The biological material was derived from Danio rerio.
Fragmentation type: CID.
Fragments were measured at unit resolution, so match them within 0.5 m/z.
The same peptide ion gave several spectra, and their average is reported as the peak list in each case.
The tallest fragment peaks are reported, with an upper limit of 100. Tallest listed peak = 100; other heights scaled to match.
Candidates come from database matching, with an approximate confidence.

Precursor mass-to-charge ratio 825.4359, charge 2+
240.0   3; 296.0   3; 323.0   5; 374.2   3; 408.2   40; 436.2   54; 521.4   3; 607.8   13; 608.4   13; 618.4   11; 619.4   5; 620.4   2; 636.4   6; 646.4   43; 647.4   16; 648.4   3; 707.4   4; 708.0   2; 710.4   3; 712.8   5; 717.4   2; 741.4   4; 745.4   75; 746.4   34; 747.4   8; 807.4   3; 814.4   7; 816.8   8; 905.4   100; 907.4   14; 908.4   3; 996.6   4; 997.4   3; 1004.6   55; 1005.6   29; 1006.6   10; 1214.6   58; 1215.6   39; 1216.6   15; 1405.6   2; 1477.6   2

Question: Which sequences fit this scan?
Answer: Q[-17.0265]GGPIPIVPTADFQAR (near certain, 99%)

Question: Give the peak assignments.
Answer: {"b4": 323.0, "y3": 374.2, "a5": 408.2, "b5": 436.2, "y4": 521.4, "y11++": 607.8, "a7": 618.4, "y5": 636.4, "b7": 646.4, "b7 iso1": 647.4, "y6": 707.4, "y13++": 712.8, "a8": 717.4, "y14++": 741.4, "b8": 745.4, "b8 iso1": 746.4, "a9": 814.4, "y8": 905.4, "b11-H2O": 996.6, "b11-H2O iso1": 997.4, "y9": 1004.6, "y9 iso1": 1005.6, "y11": 1214.6, "y11 iso1": 1215.6}

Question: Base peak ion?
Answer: m/z 905.4 is due to y8, that is, the last 8 residues (PTADFQAR), charge 1+.

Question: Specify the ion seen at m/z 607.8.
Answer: mz=607.8; ion=y11++; description=the last 11 residues (PIVPTADFQAR), charge 2+

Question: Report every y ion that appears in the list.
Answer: y3, y4, y5, y6, y8, y9, y11, y13 and y14.

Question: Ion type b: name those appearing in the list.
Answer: b4, b5, b7 and b8.